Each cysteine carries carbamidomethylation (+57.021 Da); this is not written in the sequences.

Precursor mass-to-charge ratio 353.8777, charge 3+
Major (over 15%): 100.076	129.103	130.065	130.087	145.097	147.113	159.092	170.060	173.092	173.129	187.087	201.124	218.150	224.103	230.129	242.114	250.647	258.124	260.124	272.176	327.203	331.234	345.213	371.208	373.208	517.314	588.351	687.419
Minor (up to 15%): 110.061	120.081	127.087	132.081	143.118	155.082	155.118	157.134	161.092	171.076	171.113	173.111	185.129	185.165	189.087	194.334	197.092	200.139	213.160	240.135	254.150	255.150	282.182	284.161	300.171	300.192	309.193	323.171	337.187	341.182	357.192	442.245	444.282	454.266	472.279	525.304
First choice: ATSIVAWLAK
Confidence: 99%
Formula: C50H82N12O13
Theoretical neutral mass: 1058.6124 Da
Source protein: Alpha-2-macroglobulin-like protein 1 (A2ML1, A8K2U0)
Protein's organism: Homo sapiens
Annotation:
y1-H2O	129.103
y1-NH3	130.087
int. VA-CO	143.118
a2	145.097
y1	147.113
b2-H2O	155.082
int. LA-CO	157.134
imm. W	159.092
int. TS-CO	161.092
int. TS-H2O	171.076
int. VA	171.113
b2	173.092
int. LA	185.129
int. IV-CO	185.165
int. TS	189.087
y2-H2O	200.139
y2-NH3	201.124
int. IV	213.160
y2	218.150
int. AW-CO	230.129
b3-H2O	242.114
y4-NH3++	250.647
int. AW	258.124
b3	260.124
int. WL-CO	272.176
int. SIV-H2O	282.182
int. WL	300.171
int. SIV	300.192
y3	331.234
a4	345.213
int. VAW	357.192
int. AWL	371.208
b4	373.208
int. AWLA	442.245
a5	444.282
b5-H2O	454.266
b5	472.279
y4	517.314
b6-H2O	525.304
y5	588.351
y6	687.419

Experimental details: Organism: Homo sapiens. Experimental condition: material: saliva; clinical group: healthy; fraction: 3. Proteins were digested with trypsin. Fragment ions were generated by HCD.